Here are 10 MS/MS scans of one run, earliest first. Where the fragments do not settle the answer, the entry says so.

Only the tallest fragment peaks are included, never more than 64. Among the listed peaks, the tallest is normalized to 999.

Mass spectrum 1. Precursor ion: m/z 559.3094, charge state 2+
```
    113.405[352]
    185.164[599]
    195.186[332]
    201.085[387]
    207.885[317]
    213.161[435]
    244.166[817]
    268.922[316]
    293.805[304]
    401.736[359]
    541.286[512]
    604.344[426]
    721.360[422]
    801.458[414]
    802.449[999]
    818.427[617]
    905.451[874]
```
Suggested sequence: IVSPGETLSSK (high, 90%)
Peaks accounted for: 185.164: a2; 213.161: b2; 721.360: y7; 818.427: y8; 905.451: y9

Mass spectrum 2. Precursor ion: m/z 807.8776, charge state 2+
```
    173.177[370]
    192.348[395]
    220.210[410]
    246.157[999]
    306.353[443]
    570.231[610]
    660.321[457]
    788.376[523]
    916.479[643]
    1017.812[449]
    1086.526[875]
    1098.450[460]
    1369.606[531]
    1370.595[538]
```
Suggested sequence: [-17.0265]-QAANMAEKQGIEDAR (high, 90%)
Peaks accounted for: 246.157: y2; 570.231: b6; 660.321: y6; 788.376: y7; 916.479: y8; 1369.606: b13

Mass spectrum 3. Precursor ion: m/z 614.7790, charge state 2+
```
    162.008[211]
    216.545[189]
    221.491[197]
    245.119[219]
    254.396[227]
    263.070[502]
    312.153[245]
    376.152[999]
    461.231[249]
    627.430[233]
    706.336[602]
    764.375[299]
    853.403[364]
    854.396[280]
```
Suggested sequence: M[+15.9949]DLFGSTGKADA (high, 90%)
Peaks accounted for: 263.070: b2; 312.153: b3-CH4SO; 376.152: b3; 461.231: y5; 706.336: y8; 853.403: y9

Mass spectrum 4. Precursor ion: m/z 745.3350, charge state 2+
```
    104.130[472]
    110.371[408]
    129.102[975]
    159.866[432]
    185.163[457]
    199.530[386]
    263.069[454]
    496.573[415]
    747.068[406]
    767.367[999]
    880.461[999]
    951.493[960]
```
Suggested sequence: M[+15.9949]DEFALYSNVER (high, 90%)
Peaks accounted for: 263.069: b2; 767.367: y6; 880.461: y7; 951.493: y8

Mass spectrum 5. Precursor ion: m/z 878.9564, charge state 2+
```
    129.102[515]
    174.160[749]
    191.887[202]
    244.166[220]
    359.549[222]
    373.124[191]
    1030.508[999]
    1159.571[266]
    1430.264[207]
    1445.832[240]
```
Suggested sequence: ILSGNLEPSSGDVIMPK (low, 60%); alternatively none of these (low, 40%)
Peaks accounted for: 129.102: y1-H2O; 244.166: y2; 1030.508: y10; 1159.571: y11

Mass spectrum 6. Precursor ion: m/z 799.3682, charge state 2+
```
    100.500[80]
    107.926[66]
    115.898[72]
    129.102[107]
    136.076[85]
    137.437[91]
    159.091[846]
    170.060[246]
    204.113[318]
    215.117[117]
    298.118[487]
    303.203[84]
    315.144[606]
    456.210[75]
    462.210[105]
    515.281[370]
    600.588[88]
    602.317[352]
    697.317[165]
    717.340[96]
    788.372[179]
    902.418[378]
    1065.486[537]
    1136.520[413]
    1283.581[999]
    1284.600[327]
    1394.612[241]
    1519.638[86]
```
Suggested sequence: WQFAYNADSPDGVK (very high, 99%)
Peaks accounted for: 129.102: y1-H2O; 136.076: imm Y; 159.091: imm W; 298.118: b2-NH3; 303.203: y3; 315.144: b2; 462.210: b3; 515.281: y5; 602.317: y6; 697.317: y13-H2O^2; 717.340: y7; 788.372: y8; 902.418: y9; 1065.486: y10; 1136.520: y11; 1283.581: y12; 1394.612: y13-NH3

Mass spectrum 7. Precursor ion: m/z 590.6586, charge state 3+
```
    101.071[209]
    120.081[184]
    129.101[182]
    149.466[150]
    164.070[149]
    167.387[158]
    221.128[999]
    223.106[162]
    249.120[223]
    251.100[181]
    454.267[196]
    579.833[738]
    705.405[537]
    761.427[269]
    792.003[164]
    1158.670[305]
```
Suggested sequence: TFSYIPKLDPASFRK (low, 60%); alternatively none of these (low, 40%)
Peaks accounted for: 120.081: imm F; 129.101: y1-H2O; 221.128: a2; 249.120: b2; 454.267: PKLD internal; 579.833: y10^2; 705.405: y6; 761.427: y13^2; 1158.670: y10

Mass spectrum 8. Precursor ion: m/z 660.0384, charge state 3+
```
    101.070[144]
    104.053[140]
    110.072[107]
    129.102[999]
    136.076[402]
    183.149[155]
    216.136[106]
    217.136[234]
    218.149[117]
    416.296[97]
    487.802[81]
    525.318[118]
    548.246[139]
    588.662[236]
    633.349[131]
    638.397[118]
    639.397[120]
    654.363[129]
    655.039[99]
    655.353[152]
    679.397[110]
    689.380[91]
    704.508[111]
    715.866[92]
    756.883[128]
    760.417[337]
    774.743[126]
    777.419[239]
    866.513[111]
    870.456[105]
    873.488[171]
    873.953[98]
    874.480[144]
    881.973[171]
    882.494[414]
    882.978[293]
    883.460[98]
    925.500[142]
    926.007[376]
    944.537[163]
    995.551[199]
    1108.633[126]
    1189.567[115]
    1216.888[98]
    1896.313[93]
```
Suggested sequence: KSPISDNKIEEVIGHAIK (high, 90%)
Peaks accounted for: 110.072: imm H; 129.102: y1-H2O; 216.136: b2; 525.318: y5; 638.397: y6; 654.363: precursor-NH3^3; 866.513: y8; 870.456: b8; 873.488: y16-NH3^2; 881.973: y16^2; 925.500: y17^2; 995.551: y9; 1108.633: y10
Likely co-fragmented peptide: MLAHLLKYDSAQGTYALADKVEAK, charge 4, m/z 659.85; its peaks: 218.149: y2; 679.397: b6; 689.380: y6; 760.417: y7; 944.537: y9

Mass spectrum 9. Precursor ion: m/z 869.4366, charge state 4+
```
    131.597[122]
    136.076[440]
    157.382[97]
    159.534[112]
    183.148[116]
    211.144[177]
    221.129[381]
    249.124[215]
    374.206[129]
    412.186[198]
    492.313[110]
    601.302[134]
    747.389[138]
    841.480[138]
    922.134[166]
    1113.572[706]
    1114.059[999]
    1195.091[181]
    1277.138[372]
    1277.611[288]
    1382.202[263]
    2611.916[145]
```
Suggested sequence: TFYVTTPIYYPSGDLHIGHTYTTVAADTLTR (low, 60%); alternatively none of these (low, 40%)
Peaks accounted for: 136.076: imm Y; 183.148: PI-CO internal; 211.144: PI internal; 221.129: a2; 249.124: b2; 374.206: y7^2; 412.186: b3; 747.389: y7; 1113.572: y21^2; 1195.091: y22^2

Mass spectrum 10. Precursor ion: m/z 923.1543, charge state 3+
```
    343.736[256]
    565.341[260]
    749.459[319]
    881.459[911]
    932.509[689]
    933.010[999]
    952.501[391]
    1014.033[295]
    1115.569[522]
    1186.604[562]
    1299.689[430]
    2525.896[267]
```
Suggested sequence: VLQEAEAYPGPSLIIAYAPCINHGIK (high, 90%)
Peaks accounted for: 881.459: y8; 932.509: y18^2; 933.010: y18^2 M+1; 952.501: y9; 1014.033: y19^2; 1115.569: y10; 1186.604: y11; 1299.689: y12

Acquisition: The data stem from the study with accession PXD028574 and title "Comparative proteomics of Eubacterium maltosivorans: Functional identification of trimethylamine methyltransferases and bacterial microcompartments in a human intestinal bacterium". The sample under study is from Eubacterium maltosivorans. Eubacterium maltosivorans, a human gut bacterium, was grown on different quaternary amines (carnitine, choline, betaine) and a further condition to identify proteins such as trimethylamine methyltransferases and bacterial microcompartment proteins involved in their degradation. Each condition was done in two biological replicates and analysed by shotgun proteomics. Conditions of this sample: material: cells; medium: basal medium with 2.5 g/L peptone and 2.5 g/L yeast extract; time: late exponential phase. Digestion protease: trypsin. Recorded with HCD fragmentation (instrument: Orbitrap Exploris 480).